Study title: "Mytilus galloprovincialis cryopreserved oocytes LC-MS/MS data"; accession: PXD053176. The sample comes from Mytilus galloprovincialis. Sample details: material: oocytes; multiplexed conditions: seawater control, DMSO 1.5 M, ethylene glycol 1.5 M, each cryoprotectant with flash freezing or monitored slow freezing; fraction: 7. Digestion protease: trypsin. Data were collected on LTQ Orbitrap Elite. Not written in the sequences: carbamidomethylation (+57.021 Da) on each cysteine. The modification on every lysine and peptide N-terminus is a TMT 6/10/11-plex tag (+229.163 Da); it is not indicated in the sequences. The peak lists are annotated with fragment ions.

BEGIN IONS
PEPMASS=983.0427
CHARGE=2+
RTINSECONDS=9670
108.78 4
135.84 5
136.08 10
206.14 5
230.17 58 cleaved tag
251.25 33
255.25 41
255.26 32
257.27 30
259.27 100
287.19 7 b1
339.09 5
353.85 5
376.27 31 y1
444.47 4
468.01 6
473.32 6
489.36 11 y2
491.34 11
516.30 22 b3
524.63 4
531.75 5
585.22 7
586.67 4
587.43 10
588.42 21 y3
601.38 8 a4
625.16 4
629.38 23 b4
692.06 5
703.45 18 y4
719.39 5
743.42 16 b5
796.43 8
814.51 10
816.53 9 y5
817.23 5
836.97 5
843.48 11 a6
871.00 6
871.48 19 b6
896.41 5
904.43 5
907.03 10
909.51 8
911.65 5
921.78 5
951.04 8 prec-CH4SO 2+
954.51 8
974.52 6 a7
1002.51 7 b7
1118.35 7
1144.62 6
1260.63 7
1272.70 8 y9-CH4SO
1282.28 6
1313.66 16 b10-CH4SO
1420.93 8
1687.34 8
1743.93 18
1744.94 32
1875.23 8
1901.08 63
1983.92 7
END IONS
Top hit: GTQLNQMM[Oxidation]IDVLK
Est. probability: 85%
Other contenders: GTQLNQM[Oxidation]MIDVLK (15%)
The fragments leave the site open.
Modified residues: oxidation on M8
Calculated monoisotopic mass: 1964.0841 Da
Precursor mass error: -6.7 ppm
From protein: Uncharacterized protein (MGAL_10B055462, A0A8B6GZE3)
Location: 263-275
Organism: Mytilus galloprovincialis
Residues whose order the peaks leave open: T2-Q3